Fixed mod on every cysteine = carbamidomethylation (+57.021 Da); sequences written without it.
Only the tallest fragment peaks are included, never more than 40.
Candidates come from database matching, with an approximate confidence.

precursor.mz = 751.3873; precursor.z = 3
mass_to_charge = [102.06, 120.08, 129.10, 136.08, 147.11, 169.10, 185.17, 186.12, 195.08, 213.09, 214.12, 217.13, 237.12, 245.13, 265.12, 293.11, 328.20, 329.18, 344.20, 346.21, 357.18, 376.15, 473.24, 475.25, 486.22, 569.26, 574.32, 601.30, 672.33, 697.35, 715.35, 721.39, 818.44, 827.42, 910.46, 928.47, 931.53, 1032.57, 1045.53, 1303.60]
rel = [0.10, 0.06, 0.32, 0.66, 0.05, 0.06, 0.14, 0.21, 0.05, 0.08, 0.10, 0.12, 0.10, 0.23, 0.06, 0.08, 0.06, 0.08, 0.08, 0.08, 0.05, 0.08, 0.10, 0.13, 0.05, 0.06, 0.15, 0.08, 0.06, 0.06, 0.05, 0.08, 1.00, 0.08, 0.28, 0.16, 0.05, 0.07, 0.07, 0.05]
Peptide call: NVKPASTETYETLPFVEQAK
Assignment confidence: 99%
Molecular formula: C101H158N24O34
Theoretical neutral mass: 2251.1372 Da
Residues the ladder does not order: N1-V2, K3-E8, Y10-E11, Q18-A19
Fragment matches: 102.06 -> E immonium, 120.08 -> F immonium, 129.10 -> y1-H2O+, 136.08 -> Y immonium, 147.11 -> y1+, 169.10 -> PA internal, 186.12 -> a2+, 214.12 -> b2+, 217.13 -> PF-CO internal, 237.12 -> TY-CO internal, 245.13 -> PF internal, 265.12 -> TY internal, 293.11 -> YE internal, 328.20 -> y3-H2O+, 329.18 -> y3-NH3+, 344.20 -> PFV internal, 346.21 -> y3+, 357.18 -> VEQ internal, 473.24 -> PFVE internal, 475.25 -> y4+, 486.22 -> PASTE internal, 574.32 -> y5+, 601.30 -> PFVEQ internal, 721.39 -> y6+, 818.44 -> y7+, 827.42 -> b8+, 910.46 -> b9-H2O+, 928.47 -> b9+, 931.53 -> y8+, 1032.57 -> y9+

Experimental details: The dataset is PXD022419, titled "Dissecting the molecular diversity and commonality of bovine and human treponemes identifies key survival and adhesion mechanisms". Sample details: organism: Treponema pedis; material: cell pellet. Proteins were proteolysed with trypsin. Acquired on Q Exactive.